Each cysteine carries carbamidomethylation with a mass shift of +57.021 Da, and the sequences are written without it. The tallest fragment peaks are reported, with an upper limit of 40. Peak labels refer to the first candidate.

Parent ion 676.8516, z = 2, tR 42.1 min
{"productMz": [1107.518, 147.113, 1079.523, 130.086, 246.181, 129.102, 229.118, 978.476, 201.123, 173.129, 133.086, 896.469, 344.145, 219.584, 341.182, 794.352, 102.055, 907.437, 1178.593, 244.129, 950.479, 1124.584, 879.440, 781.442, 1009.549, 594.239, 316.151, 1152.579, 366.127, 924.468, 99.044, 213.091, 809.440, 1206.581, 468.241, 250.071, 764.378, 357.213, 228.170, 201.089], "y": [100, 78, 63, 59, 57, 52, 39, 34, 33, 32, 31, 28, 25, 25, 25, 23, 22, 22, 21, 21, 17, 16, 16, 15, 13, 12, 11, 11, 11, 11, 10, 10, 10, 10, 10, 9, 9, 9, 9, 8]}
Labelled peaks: 924.47 (y8), 1152.58 (y10 +DL), 201.12 (b2 +SL), 316.15 (b3 +D), 879.44 (b8), 950.48 (b9 +A), 1079.52 (b10 +E), 1178.59 (b11 +V), 907.44 (y8-NH3), 173.13 (a2), 366.13 (int. DLD[+21.9819]), 102.06 (E immonium)
Matches:
- SLDLDSIIAEVR, carrying a sodium ion in place of a proton (+21.982 Da) at an undetermined site - 60%
- something unlisted - 40%
Neutral mass: 1351.689 Da

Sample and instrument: The enzyme used for digestion was trypsin. Fragmentation was carried out by HCD, with Q Exactive HF as the instrument.